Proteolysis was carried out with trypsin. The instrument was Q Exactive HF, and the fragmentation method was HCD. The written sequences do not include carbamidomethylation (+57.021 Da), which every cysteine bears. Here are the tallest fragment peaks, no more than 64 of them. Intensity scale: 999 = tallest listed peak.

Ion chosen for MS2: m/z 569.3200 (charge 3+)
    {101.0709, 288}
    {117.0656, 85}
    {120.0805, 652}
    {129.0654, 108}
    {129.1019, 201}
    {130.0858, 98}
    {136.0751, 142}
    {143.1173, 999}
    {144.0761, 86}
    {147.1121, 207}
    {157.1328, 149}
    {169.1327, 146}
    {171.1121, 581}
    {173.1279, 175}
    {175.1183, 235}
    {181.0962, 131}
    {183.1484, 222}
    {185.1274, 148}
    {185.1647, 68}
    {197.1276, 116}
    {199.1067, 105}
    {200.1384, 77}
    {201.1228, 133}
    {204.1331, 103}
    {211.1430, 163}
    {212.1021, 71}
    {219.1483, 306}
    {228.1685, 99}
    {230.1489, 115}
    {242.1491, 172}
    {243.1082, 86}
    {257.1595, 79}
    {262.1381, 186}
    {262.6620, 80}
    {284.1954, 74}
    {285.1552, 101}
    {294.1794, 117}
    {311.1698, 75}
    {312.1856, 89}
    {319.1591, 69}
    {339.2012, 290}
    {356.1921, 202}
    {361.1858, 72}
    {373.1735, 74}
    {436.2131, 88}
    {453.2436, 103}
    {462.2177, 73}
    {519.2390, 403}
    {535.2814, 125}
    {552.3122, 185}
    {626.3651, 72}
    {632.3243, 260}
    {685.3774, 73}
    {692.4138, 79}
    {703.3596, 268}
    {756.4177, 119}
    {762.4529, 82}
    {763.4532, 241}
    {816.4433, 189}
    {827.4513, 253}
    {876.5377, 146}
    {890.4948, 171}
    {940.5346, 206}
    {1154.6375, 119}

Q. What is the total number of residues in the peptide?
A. Length: 17 residues.

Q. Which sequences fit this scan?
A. LGANPVPLQLAIGAEDK
Confidence in the match: very strong

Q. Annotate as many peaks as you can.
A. 143.1173 = a2; 171.1121 = b2; 519.2390 = y5; 339.2012 = int(PLQ); 101.0709 = imm. Q; 703.3596 = y7; 632.3243 = y6; 183.1484 = int(PL-CO); 147.1121 = y1; 356.1921 = b4; 129.1019 = y1-H2O; 816.4433 = y8; 262.1381 = y2; 552.3122 = b6; 242.1491 = b3; 211.1430 = int(PL); 157.1328 = int(LA-CO); 185.1274 = int(LA); 169.1327 = int(PV-CO); 535.2814 = b6-NH3; 1154.6375 = y11; 294.1794 = int(PVP); 197.1276 = int(PV); 129.0654 = int(GA); 453.2436 = b5; 130.0858 = y1-NH3; 436.2131 = b5-NH3; 243.1082 = int(GAN); 762.4529 = b8; 311.1698 = int(NPV); 373.1735 = y3-H2O; 462.2177 = y4; 212.1021 = int(NP)

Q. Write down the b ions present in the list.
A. b2, b3, b4, b5, b6 and b8.

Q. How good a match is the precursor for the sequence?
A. -1.7 ppm, based on a calculated m/z of 569.3210.

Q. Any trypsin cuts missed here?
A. Zero missed sites.